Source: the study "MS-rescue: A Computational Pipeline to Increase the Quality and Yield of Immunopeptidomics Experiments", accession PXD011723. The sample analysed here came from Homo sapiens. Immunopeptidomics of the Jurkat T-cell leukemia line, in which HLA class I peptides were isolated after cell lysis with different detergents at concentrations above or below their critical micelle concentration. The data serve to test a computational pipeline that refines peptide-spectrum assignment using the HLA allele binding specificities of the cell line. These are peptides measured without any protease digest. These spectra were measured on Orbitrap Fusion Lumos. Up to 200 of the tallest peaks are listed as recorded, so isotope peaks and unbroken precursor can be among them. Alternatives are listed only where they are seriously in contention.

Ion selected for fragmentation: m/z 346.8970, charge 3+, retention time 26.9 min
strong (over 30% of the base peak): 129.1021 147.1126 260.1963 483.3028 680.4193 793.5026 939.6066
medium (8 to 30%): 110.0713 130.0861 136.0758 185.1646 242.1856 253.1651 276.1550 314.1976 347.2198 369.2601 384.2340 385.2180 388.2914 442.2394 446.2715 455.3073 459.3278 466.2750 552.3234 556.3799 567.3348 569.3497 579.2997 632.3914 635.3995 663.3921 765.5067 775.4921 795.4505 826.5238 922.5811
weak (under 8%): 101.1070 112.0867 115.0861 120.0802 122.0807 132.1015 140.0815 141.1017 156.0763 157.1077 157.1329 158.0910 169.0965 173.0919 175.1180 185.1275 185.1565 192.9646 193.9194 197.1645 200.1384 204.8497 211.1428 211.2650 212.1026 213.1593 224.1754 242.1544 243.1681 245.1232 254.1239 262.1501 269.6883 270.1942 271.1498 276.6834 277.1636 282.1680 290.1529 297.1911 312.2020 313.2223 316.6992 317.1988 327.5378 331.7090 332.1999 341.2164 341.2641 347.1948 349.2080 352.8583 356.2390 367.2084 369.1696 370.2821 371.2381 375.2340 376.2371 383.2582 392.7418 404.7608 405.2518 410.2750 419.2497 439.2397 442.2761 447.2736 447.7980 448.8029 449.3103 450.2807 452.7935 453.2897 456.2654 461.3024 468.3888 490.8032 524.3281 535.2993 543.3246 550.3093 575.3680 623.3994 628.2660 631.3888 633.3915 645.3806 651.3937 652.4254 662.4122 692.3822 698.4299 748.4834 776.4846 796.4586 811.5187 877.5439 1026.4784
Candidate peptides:
  VIRNPAKLK (firm, 99%)
PTMs: none
Monoisotopic mass: 1037.6709 Da
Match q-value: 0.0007
Source protein: Coiled-coil domain-containing protein 86 (CCDC86, Q9H6F5)
Position in protein: 321-329
Taxon: Homo sapiens
Precursor neutral mass: 1037.669 Da
Order not fixed by the main ion series: none
Annotated peaks: 147.1126 (y1), 260.1963 (y2), 388.2914 (y3), 459.3278 (y4), 556.3799 (y5), 826.5238 (y7), 939.6066 (y8), 213.1593 (b2), 369.2601 (b3), 483.3028 (b4), 242.1544 (b4 2+), 651.3937 (b6), 129.1021 (y1-H2O), 130.0861 (y1-NH3), 242.1856 (y2-H2O), 243.1681 (y2-NH3), 370.2821 (y3-H2O), 405.2518 (y7-NH3 2+), 922.5811 (y8-NH3), 466.2750 (b4-NH3), 282.1680 (b5-NH3 2+), 185.1646 (a2), 341.2641 (a3), 455.3073 (a4), 623.3994 (a6), 297.1911 (int. PAK), 313.2223 (int. AKL), 384.2340 (int. IRN), 410.2750 (int. PAKL), 439.2397 (int. RNPA), 101.1070 (K immonium), 112.0867 (R-NH3 immonium)